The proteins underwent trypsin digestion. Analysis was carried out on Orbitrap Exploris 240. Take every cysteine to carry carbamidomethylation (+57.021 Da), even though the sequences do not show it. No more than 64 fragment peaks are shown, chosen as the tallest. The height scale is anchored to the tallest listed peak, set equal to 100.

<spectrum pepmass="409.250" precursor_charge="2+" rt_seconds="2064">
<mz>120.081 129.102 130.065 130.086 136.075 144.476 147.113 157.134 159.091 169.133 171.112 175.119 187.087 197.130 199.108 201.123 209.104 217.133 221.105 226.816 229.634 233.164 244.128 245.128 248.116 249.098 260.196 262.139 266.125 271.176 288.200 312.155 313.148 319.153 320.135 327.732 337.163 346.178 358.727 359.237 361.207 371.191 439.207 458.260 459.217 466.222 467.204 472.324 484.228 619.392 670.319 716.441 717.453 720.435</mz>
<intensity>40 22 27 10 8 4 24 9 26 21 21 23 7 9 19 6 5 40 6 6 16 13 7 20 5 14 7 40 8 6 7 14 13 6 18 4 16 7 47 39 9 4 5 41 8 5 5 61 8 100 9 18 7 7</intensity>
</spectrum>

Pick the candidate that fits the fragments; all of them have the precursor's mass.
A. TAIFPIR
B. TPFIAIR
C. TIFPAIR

Candidate B: TPFIAIR. Matched ions (b and y): 4 for A, 9 for B and 5 for C.

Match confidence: near certain
Labelled peaks: {"immonium F": 120.08, "a2": 171.11, "y1": 175.12, "b2": 199.11, "int PF-CO": 217.13, "int PF": 245.13, "y2-NH3": 271.18, "y2": 288.20, "b3": 346.18, "y6^2+": 358.73, "y3": 359.24, "y4": 472.32, "y5": 619.39, "y6": 716.44}